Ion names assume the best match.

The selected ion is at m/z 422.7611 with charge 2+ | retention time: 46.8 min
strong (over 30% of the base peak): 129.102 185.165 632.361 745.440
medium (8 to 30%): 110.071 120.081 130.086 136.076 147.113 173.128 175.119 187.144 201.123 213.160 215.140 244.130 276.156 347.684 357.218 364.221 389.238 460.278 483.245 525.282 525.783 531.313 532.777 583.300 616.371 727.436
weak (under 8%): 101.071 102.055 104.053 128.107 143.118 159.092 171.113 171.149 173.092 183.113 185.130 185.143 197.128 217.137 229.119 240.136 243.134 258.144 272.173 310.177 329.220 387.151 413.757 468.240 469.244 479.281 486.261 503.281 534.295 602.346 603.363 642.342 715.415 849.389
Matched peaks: 147.113 is y1, 276.156 is y2, 389.238 is y3, 460.278 is y4, 531.313 is y5, 632.361 is y6, 745.440 is y7, 213.160 is b2, 129.102 is y1-H2O, 130.086 is y1-NH3, 258.144 is y2-H2O, 727.436 is y7-H2O, 364.221 is y7-H2O²⁺, 185.165 is a2, 413.757 is parent-H2O²⁺, 173.092 is int TA, 187.144 is int LT-CO, 197.128 is int LT-H2O, 215.140 is int LT, 243.134 is int LE, 244.130 is int TAA, 102.055 is imm. E
Candidate: VLTAALEK, secure
Calculated mass: 843.5066 Da
Precursor error: +1.3 ppm
Intensity explained: 61%
Backbone bonds with an ion: 7 of 7
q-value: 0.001
Measured neutral mass: 843.508 Da
Order taken from the database: none

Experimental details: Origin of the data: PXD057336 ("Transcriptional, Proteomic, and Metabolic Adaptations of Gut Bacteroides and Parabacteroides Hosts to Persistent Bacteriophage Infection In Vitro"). Proteolysis: trypsin. Run on Orbitrap Exploris 480, fragmented with HCD.